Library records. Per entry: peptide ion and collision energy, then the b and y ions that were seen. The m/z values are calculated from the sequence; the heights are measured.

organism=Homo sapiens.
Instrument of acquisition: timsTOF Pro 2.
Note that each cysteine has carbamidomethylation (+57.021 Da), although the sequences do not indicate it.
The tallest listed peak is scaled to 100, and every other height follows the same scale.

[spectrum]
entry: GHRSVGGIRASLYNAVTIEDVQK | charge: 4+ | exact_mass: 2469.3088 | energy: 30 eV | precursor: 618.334
366.200   70% (y6²⁺), 374.240   31% (y3)
382.712   100% (b8²⁺), 416.724   72% (y7²⁺)
438.221   50% (b4), 489.267   39% (y4)
539.797   87% (b11²⁺), 596.339   97% (b12²⁺)
618.309   69% (y5), 651.332   75% (b7)
677.871   60% (b13²⁺), 731.393   26% (y6)
734.892   98% (b14²⁺), 770.411   100% (b15²⁺)
819.945   48% (b16²⁺), 832.441   98% (y7)
853.957   4% (y15²⁺), 870.469   42% (b17²⁺)
931.509   32% (y8), 1002.547   37% (y9)
1049.045   54% (b20²⁺)

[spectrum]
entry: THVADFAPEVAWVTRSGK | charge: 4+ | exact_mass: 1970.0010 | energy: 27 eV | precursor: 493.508
409.219   73% (b4), 452.754   100% (y8²⁺)
524.246   52% (b5), 548.315   53% (y5)
566.809   89% (y10²⁺), 615.336   51% (y11²⁺)
647.383   84% (y6), 671.315   64% (b6)
742.352   50% (b7), 833.463   39% (y7)
904.500   93% (y8), 1003.568   73% (y9)
1132.611   71% (y10)

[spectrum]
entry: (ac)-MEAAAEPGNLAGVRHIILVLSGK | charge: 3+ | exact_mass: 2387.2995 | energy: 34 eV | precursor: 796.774
291.166   34% (y3), 303.101   35% (b2)
374.138   53% (b3), 404.250   17% (y4)
445.175   46% (b4), 516.212   26% (b5)
568.369   22% (y10²⁺), 645.255   17% (b6)
646.414   20% (y12²⁺), 681.933   3% (y13²⁺)
824.007   7% (y16²⁺), 830.417   10% (b16²⁺)
872.533   100% (y17²⁺), 913.372   13% (b9)
937.055   31% (y18²⁺), 972.573   44% (y19²⁺)
1008.092   24% (y20²⁺), 1026.456   8% (b10)
1043.610   19% (y21²⁺), 1049.578   19% (b20²⁺)
1097.493   29% (b11), 1108.131   29% (y22²⁺)
1135.731   9% (y10)